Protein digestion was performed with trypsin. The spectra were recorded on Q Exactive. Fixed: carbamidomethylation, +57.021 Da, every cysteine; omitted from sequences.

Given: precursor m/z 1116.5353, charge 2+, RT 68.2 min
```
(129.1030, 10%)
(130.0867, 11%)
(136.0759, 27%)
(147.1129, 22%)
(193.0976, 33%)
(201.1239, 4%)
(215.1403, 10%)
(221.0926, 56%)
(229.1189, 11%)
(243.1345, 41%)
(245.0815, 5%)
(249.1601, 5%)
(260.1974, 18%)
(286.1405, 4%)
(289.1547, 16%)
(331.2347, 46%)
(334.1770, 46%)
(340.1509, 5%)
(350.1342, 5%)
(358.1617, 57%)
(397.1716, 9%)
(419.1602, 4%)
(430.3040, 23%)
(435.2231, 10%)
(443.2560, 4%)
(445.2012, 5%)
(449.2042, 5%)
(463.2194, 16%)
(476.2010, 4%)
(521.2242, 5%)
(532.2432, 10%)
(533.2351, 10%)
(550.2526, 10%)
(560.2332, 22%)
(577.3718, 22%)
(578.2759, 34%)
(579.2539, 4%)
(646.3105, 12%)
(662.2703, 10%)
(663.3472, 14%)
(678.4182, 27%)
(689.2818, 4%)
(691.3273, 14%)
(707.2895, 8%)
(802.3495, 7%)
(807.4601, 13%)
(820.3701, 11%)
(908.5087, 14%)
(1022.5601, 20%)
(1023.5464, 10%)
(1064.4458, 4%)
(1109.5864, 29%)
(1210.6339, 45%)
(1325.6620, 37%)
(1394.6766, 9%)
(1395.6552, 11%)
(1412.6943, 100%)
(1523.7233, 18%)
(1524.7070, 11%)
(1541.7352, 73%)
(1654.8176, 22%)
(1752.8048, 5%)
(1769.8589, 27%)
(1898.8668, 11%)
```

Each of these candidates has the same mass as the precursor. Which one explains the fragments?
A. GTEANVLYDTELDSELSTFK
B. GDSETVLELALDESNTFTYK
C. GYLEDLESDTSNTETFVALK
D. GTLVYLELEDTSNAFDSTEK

C - GYLEDLESDTSNTETFVALK. Matches (b and y ions) = 1 for A, 1 for B, 21 for C and 3 for D.

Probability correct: 0.99
Labelled peaks: 147.1129 y1; 260.1974 y2; 331.2347 y3; 430.3040 y4; 577.3718 y5; 678.4182 y6; 807.4601 y7; 908.5087 y8; 1022.5601 y9; 1109.5864 y10; 1210.6339 y11; 1325.6620 y12; 1412.6943 y13; 1541.7352 y14; 1654.8176 y15; 1769.8589 y16; 221.0926 b2; 334.1770 b3; 463.2194 b4; 691.3273 b6; 820.3701 b7; 129.1030 y1-H2O; 130.0867 y1-NH3; 1394.6766 y13-H2O; 1395.6552 y13-NH3; 1523.7233 y14-H2O; 1524.7070 y14-NH3; 560.2332 b5-H2O; 193.0976 a2; 435.2231 a4; 201.1239 internal DL-CO; 215.1403 internal LE-CO; 229.1189 internal DL; 243.1345 internal LE; 340.1509 internal LED-H2O; 358.1617 internal LED; 521.2242 internal YLED; 136.0759 imm(Y)